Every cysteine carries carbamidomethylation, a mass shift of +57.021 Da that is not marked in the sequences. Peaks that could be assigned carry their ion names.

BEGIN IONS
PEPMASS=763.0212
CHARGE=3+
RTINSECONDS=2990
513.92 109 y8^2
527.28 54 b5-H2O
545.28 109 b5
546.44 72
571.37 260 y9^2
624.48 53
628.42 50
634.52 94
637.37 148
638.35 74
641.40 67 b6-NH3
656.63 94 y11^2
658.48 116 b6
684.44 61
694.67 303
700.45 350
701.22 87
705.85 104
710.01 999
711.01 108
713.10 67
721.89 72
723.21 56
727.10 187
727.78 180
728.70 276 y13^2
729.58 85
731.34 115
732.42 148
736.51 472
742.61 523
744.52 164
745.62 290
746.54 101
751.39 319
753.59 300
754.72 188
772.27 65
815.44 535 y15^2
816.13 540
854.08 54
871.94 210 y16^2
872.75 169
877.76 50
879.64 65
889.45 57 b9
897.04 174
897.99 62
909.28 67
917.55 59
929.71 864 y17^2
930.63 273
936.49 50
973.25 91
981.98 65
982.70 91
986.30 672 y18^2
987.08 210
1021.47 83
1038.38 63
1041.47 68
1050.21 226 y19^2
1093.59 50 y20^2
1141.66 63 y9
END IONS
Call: TSQIDISSGSGLN(deam)DGQWHEVR
Certainty: 0.70
Competing matches: TSQIDISSGSGLNDGQ(deam)WHEVR - 0.20; something unlisted - 0.10
Source protein: Contactin-associated protein-like 2 (Cntnap2, Q9CPW0)
Protein positions: 442-462
Species: Mus musculus
Neutral mass: 2286.042 Da

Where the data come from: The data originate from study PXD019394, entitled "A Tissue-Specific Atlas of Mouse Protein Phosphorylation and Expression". Sample species: Mus musculus. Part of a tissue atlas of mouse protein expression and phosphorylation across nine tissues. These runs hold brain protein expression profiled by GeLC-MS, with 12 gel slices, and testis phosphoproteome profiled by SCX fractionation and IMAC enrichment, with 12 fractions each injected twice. Recorded for this sample: run type: fraction series; material: brain; extract: whole proteome, in-gel tryptic digest; fraction: 3. Proteolysis: trypsin. Instrument used: LTQ Orbitrap. Fragmentation used: CID. Expect fragment mass errors of up to 0.5 m/z.